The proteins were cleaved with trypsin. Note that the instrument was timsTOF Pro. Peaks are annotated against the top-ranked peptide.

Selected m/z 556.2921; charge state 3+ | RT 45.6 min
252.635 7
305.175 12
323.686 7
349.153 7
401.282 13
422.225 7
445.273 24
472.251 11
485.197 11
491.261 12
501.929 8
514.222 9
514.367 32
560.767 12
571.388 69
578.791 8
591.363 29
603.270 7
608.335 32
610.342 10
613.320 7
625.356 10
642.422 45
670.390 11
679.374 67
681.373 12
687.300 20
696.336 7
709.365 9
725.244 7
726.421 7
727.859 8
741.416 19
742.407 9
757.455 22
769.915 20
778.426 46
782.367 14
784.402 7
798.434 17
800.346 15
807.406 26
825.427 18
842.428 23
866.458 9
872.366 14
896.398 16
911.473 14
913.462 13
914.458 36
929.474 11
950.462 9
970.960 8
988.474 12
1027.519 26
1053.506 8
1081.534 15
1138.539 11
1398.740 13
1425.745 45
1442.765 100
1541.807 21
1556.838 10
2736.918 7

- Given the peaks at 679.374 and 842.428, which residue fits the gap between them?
  A residue mass of 163.063, that of tyrosine (Y), matches the observed gap of 163.054.

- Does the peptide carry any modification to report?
  Yes, it bears oxidation on M6.

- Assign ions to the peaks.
  445.273 [y4] | 608.335 [y5 +Y] | 679.374 [y6 +A] | 842.428 [y7 +Y] | 929.474 [y8 +S] | 727.859 [y12 2+] | 784.402 [y13 2+ +I] | 591.363 [b5] | 825.427 [b7 +M(ox)S] | 988.474 [b8 +Y] | 911.473 [y8-H2O] | 807.406 [b7-H2O]

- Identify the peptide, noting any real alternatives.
  #1 VIHLQM(ox)SYAYANLK	almost certain, 99%

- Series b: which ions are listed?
  b5, b7 and b8.

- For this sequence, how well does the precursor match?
  m/z (calc) = 556.2922; error = -0.2 ppm.

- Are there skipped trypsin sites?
  No site was missed.

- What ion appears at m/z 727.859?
  Assignment for m/z 727.859: y12 2+, i.e. the last 12 residues (HLQMSYAYANLK), charge 2+.